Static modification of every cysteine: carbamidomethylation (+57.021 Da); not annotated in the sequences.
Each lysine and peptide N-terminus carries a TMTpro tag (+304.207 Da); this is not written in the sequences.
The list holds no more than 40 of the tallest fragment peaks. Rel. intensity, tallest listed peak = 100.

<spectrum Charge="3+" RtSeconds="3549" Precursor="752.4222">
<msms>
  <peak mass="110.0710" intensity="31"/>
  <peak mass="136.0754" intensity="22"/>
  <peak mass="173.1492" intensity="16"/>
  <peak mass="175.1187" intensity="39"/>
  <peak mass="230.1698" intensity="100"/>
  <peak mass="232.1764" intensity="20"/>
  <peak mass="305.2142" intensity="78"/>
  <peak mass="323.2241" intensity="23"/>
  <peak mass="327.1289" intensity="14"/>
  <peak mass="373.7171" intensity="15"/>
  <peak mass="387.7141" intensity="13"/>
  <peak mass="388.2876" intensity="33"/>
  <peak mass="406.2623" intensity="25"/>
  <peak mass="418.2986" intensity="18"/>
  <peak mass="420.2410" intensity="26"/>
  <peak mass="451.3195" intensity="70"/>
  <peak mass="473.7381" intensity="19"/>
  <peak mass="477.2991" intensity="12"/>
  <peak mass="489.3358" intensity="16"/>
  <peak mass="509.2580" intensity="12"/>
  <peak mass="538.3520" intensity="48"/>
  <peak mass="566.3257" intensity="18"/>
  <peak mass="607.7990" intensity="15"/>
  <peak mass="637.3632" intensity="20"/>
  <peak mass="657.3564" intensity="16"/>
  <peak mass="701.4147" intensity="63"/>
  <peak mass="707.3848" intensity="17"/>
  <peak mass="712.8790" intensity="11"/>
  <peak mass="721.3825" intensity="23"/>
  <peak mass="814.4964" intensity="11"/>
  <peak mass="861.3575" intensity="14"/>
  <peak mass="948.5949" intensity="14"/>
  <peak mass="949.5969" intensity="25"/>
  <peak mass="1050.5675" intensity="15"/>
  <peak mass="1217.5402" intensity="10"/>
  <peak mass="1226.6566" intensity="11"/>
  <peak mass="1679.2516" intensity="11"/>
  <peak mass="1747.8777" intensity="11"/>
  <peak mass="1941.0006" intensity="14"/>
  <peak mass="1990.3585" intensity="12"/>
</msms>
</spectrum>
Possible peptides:
1) DKEMNSQLYSK (firm, 99%)
PTMs: only the fixed ones
Calculated mass: 2254.2449 Da
Precursor mass error: -0.1 ppm
Share of listed intensity explained: 36%
Cleavages seen: 6 of 10
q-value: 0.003
Protein match: Probable phospholipid-transporting ATPase IIB (Atp9b, P98195)
Residues: 207-217
Organism: Mus musculus
Fragment ions: 451.3195 is y1 +K, 538.3520 is y2 +S, 701.4147 is y3 +Y, 814.4964 is y4 +L, 420.2410 is b1 +D, 657.3564 is b6++, 721.3825 is b7++ +Q, 136.0754 is immonium Y, 305.2142 is cleaved tag

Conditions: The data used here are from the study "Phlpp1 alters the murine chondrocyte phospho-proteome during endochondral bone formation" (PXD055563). Origin (species): Mus musculus. Sample details: material: chondrocytes; extract: total protein (unenriched); fraction: 08. The enzyme used for digestion was trypsin. Measured on Orbitrap Fusion Lumos.